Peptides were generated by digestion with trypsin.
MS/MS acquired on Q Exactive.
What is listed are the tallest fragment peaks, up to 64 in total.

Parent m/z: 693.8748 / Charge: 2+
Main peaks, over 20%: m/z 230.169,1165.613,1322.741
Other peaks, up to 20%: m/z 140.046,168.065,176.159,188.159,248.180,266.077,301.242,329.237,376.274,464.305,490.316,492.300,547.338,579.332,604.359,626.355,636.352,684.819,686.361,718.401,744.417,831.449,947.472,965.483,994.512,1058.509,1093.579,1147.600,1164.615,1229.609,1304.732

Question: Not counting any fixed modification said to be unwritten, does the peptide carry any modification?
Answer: Yes, list a TMT 6/10/11-plex tag on the N-terminus, oxidation on M5 and a TMT 6/10/11-plex tag on K9.

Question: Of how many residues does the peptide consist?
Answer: 9 residues long.

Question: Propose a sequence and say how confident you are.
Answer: [+229.1629]-VYSGM[+15.9949]GGNK[+229.1629]
Assignment confidence: 0.99
Alternatives: none close

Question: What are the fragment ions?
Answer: 230.169 [intact tag], 301.242 [a1], 329.237 [b1], 376.274 [y1], 464.305 [a2], 490.316 [y2], 492.300 [b2], 547.338 [y3], 579.332 [b3], 604.359 [y4], 636.352 [b4], 744.417 [y6-64], 831.449 [y7-64], 947.472 [b8-64], 994.512 [y8-64], 1058.509 [y8]

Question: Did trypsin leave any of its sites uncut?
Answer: Count: 0.